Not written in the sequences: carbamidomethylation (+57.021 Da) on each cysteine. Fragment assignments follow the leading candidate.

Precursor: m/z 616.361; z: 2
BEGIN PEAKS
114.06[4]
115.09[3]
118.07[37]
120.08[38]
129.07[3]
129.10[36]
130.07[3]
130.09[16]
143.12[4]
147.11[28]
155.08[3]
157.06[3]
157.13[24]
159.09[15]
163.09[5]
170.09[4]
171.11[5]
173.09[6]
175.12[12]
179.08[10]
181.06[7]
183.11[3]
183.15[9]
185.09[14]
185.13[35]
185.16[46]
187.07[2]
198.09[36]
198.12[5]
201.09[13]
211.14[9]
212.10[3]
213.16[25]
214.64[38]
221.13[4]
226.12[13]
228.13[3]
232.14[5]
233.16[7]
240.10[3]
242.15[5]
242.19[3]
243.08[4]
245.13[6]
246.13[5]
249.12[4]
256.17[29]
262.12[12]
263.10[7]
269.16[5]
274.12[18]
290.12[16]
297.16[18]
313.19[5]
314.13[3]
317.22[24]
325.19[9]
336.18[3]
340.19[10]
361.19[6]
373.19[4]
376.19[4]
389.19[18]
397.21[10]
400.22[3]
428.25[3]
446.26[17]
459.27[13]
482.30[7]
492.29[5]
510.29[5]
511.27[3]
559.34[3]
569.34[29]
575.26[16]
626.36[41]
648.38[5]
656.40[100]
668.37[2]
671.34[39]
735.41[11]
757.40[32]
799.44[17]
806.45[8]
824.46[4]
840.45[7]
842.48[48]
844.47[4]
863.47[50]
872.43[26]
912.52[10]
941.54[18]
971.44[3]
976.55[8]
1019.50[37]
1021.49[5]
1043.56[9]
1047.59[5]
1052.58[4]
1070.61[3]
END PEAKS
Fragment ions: 175.12: y1, 232.14: y2, 492.29: y4, 648.38: y6, 735.41: y7, 806.45: y8, 863.47: y9, 976.55: y10, 1047.59: y11, 185.13: b2, 256.17: b3, 157.13: a2, 120.08: imm(F)
Leading candidate: ALALGASGVFIGR (0.99)
Modified residues: none; Formula: C56H94N16O15; Calculated mass: 1230.7085 Da; Share of listed intensity explained: 17%; Species: Brachypodium distachyon; Precursor neutral mass: 1230.707 Da

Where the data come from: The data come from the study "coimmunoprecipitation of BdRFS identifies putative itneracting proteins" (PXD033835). This one is from Brachypodium distachyon. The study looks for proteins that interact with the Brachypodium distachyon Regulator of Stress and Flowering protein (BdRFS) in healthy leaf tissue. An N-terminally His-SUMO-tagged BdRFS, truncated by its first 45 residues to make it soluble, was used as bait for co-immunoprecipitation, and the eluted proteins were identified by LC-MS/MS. Conditions of this sample: material: leaf; health: healthy; extract: co-immunoprecipitation eluate, in-gel trypsin digest. Cleaved with trypsin. Note that the instrument was Q Exactive HF. Charge deconvolution was applied to those fragments whose charge was readable.